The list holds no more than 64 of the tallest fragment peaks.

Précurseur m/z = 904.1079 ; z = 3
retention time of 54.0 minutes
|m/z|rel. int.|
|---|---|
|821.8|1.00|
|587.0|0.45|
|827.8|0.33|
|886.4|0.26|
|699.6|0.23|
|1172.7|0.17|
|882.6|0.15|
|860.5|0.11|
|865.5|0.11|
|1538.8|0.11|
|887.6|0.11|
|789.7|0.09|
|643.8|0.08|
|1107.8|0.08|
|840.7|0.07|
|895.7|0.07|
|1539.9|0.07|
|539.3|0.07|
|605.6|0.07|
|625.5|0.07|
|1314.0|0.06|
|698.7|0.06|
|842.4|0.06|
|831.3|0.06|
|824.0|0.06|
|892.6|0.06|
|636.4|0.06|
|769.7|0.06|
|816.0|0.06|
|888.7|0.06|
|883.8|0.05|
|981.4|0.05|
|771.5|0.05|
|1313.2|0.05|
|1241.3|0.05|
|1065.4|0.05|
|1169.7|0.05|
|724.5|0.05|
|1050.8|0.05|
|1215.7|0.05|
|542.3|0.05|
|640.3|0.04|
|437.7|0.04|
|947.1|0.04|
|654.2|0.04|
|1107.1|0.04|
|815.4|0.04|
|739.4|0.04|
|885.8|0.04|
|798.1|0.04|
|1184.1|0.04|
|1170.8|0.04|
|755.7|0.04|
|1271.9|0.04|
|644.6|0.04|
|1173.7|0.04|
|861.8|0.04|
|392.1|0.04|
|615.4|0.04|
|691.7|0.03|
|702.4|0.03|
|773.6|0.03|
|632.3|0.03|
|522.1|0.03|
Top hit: MVPPDAPSSVSTGSPQPPSFTYAQQK(+6)
Chance of being right: 90%
Other possibilities: n/a
Precursor mass error: -1.2 ppm; Matched intensity: 47%; Cleavages seen: 7 of 25; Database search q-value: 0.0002; Source protein: Zyxin (Zyx, Q62523); Location: 287-312; Precursor neutral mass: 2709.302 Da; Residues whose order the peaks leave open: M1-S9, G13-S14, P15-Q16, P17-T21, Y22-K26
Assigned peaks: 587.0 [y10++] | 625.5 [y5-H2O+] | 643.8 [y5+] | 644.6 [y5+ isotope] | 699.6 [y12++] | 771.5 [y14++] | 821.8 [y15++] | 865.5 [y16++] | 882.6 [b9+] | 883.8 [b9+ isotope] | 1169.7 [b12+] | 1170.8 [b12+ isotope] | 1172.7 [y10+] | 1173.7 [y10+ isotope] | 1538.8 [b16+] | 1539.9 [b16+ isotope]

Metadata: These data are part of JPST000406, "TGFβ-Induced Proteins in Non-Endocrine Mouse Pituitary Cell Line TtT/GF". Sample source (organism): Mus musculus. Conditions of this sample: strain: TtT/GF; material: cultured cells; silac mix: vehicle (light) and TGFβ (heavy); fraction: fraction 9. Peptides were produced with trypsin as the protease. Analysis was carried out on LTQ Orbitrap. Expect fragment mass errors of up to 0.5 m/z.